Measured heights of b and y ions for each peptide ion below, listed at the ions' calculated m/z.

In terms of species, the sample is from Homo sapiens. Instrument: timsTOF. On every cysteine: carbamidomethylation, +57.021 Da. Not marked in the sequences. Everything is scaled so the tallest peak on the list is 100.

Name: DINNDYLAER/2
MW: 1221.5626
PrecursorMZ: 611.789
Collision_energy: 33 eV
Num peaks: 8
229.118 34 b2
375.199 48 y3
488.283 73 y4
572.231 35 b5
651.346 52 y5
766.373 62 y6
880.416 100 y7
994.459 27 y8

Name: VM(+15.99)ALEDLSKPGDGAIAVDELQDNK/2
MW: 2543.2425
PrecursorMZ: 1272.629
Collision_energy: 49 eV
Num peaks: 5
617.325 14 y5
861.395 24 y7
1100.566 26 b10
1272.614 100 b12
1272.643 48 y12

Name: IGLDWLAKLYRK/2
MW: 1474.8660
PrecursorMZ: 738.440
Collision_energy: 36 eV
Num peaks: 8
284.197 11 b3
399.224 6 b4
466.277 7 y3
579.361 9 y4
769.424 5 b7
897.519 100 b8
1010.603 7 b9
1192.684 4 y9

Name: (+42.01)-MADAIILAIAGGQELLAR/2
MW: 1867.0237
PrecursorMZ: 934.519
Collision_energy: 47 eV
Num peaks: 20
245.095 42 b2
360.122 48 b3
431.159 67 b4
472.324 75 y4
544.244 86 b5
601.367 56 y5
657.328 37 b6
729.425 44 y6
770.412 82 b7
786.447 82 y7
841.449 25 b8
843.468 90 y8
914.505 56 y9
954.533 58 b9
1025.570 34 b10
1027.589 31 y10
1098.627 100 y11
1211.711 50 y12
1324.795 43 y13
1396.714 25 b14

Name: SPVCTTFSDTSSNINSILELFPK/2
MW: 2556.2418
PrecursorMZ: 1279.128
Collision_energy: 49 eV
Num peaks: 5
545.239 71 b5
646.286 34 b6
746.445 100 y6
793.355 38 b7
1060.604 51 y9

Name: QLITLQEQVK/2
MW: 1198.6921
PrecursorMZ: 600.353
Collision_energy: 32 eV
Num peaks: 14
242.150 28 b2
246.181 44 y2
355.234 16 b3
374.240 17 y3
456.282 49 b4
503.282 53 y4
569.366 26 b5
631.341 100 y5
744.425 58 y6
826.467 23 b7
845.473 72 y7
954.525 25 b8
958.557 23 y8
1071.641 21 y9

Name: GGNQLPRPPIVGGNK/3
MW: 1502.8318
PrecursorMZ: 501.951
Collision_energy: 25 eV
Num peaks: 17
318.177 24 y3
357.152 22 b4
362.198 45 b7^2
375.199 17 y4
469.283 27 y9^2
470.236 19 b5
474.267 27 y5
515.793 33 b10^2
517.809 53 y10^2
574.351 100 y11^2
587.351 15 y6
638.380 27 y12^2
679.370 26 b14^2
684.404 17 y7
695.402 19 y13^2
723.390 9 b7
781.457 16 y8

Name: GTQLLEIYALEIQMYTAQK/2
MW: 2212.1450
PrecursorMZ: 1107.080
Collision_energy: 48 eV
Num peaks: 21
275.171 37 y2
287.135 51 b3
346.208 46 y3
400.219 100 b4
447.256 31 y4
513.303 93 b5
610.320 94 y5
642.346 49 b6
741.360 78 y6
755.430 42 b7
869.419 47 y7
918.493 30 b8
982.503 35 y8
989.530 100 b9
1102.614 27 b10
1111.545 58 y9
1224.629 58 y10
1231.657 44 b11
1295.666 54 y11
1344.741 18 b12
1458.730 39 y12

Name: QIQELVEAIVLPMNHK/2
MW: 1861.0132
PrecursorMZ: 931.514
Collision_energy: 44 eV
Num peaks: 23
242.150 14 b2
284.172 10 y2
370.208 17 b3
398.215 25 y3
499.251 30 b4
529.255 16 y4
612.335 54 b5
626.308 100 y5
711.404 35 b6
739.392 69 y6
838.460 37 y7
840.446 31 b7
911.483 39 b8
951.544 51 y8
1022.582 6 y9
1024.567 9 b9
1123.636 11 b10
1151.624 43 y10
1236.720 8 b11
1250.693 18 y11
1363.777 17 y12
1492.819 14 y13
1620.878 6 y14